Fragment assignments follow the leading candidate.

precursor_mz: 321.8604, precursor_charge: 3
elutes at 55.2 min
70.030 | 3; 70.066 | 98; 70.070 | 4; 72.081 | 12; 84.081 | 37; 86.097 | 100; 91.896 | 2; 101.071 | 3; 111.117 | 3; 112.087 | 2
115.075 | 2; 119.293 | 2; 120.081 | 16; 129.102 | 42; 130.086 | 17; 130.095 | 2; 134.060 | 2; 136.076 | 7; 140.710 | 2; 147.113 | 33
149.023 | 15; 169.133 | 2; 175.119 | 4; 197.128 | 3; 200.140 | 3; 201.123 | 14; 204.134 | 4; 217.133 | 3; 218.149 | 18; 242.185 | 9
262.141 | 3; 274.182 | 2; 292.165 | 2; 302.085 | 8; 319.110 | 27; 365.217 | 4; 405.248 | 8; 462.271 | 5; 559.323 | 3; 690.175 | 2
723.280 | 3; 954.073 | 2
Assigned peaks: 147.11 -> y1; 218.15 -> y2; 365.22 -> y3; 462.27 -> y4; 559.32 -> y5; 242.19 -> b2; 405.25 -> b3; 129.10 -> y1-H2O; 130.09 -> y1-NH3; 200.14 -> y2-H2O; 201.12 -> y2-NH3; 292.17 -> internal KY; 70.07 -> P immonium; 84.08 -> K-NH3 immonium; 86.10 -> L/I immonium; 120.08 -> F immonium; 136.08 -> Y immonium
Potential peptides:
1. LKYPPFAK, near certain, 99%
Modified residues: none
Monoisotopic mass: 962.5589 Da
Error: +0.4 ppm
Source protein: 3'-5' exoribonuclease 1 (ERI1, Q8IV48)
Species: Homo sapiens
Residues whose order the peaks leave open: L1-K2

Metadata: Origin (species): Homo sapiens. The sample: material: cultured cells; fraction: HILIC fraction 9. Peptides were generated by digestion with trypsin. Fragmentation was carried out by HCD.